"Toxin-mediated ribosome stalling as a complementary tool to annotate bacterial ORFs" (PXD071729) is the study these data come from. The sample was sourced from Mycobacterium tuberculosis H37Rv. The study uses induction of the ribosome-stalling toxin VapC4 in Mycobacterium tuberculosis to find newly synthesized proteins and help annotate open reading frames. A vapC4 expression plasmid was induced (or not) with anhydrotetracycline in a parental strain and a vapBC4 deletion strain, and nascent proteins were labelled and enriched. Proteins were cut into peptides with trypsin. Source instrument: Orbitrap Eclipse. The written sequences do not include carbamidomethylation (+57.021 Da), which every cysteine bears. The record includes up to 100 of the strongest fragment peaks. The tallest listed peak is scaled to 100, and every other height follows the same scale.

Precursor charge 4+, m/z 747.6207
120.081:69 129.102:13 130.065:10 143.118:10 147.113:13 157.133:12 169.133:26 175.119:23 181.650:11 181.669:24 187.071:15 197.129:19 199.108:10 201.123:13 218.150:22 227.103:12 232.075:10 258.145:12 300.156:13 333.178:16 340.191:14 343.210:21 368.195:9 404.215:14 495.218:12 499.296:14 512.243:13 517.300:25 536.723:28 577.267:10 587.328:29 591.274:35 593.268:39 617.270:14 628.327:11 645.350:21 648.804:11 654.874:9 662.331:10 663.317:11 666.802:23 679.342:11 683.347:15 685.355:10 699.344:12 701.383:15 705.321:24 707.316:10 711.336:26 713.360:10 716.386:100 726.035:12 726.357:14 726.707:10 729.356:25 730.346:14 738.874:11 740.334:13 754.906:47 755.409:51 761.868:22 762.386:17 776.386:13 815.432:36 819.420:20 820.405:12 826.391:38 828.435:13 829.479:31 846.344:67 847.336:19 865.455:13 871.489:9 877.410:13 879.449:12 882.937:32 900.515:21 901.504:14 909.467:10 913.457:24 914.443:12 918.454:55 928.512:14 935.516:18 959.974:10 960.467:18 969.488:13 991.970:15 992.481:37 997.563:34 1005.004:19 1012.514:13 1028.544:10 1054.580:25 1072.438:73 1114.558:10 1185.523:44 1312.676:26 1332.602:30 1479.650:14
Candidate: AVCRDEDPELFFPVGNSGPALAQIADAK
Confidence: near certain, 99%
Elemental formula: C131H203N35O43S
Precursor mass error: +1.4 ppm
Intensity explained: 50%
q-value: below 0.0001
From protein: Transcriptional regulator WhiB1 (whiB1, P9WF43)
Order taken from the database: A1-D7, P8-E9, P13-V14, N16-S17
What each peak is: 147.113: y1, 218.150: y2, 333.178: y3, 404.215: y4, 517.300: y5, 645.350: y6, 716.386: y7, 829.479: y8, 900.515: y9, 997.563: y10, 499.296: y10 2+, 1054.580: y11, 628.327: y13 2+, 1312.676: y14, 754.906: y16 2+, 828.435: y17 2+, 846.344: b7, 1072.438: b9, 536.723: b9 2+, 1185.523: b10, 593.268: b10 2+, 1332.602: b11, 666.802: b11 2+, 1479.650: b12, 740.334: b12 2+, 129.102: y1-H2O, 201.123: y2-NH3, 143.118: a2, 169.133: int. PV-CO, 187.071: int. AD, 197.129: int. PV, 199.108: int. PE-CO, 227.103: int. PE, 300.156: int. IAD, 368.195: int. PVGN, 512.243: int. PVGNSG, 120.081: immonium F, 755.409: y16 2+ M+1